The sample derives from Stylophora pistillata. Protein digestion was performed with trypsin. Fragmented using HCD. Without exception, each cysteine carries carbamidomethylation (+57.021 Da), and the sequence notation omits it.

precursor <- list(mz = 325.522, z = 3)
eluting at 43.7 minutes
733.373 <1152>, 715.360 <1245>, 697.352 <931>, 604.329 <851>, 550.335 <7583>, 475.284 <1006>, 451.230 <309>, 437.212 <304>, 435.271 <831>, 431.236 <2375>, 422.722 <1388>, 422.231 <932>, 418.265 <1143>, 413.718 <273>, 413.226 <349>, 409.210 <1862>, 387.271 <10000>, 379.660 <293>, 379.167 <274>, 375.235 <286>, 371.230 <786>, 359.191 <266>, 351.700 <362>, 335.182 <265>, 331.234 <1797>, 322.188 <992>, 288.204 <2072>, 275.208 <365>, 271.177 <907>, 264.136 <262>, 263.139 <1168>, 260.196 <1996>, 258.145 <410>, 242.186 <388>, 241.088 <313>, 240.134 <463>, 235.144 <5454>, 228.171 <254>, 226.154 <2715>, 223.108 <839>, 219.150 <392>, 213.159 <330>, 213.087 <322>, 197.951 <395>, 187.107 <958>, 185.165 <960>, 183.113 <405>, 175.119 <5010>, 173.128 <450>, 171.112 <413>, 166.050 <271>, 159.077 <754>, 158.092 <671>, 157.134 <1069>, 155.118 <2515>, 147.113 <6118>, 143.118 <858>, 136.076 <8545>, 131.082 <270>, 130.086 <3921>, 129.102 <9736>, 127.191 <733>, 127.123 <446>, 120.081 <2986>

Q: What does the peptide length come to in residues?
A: Residues: 9.

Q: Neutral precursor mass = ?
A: In daltons, 973.544, from (m/z − 1.00728) × 3.

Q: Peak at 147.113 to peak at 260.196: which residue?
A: Subtraction gives 113.083, which matches the residue mass of leucine or isoleucine (L/I) (113.084).

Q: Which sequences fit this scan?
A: LKEEGSAIK
Estimated confidence: firm, 99%
Next best: none

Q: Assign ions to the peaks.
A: y_1-18 129.102 | y_1 147.113 | y_1-17 130.086 | y_8(2+) 431.236 | y_2 260.196 | y_3 331.234 | y_8-17(2+) 422.722 | b_7 715.360 | y_7 733.373 | y_4 418.265 | y_5 475.284 | y_8-18(2+) 422.231 | b_7-18 697.352 | y_6 604.329 | b_3 371.230 | b_2 242.186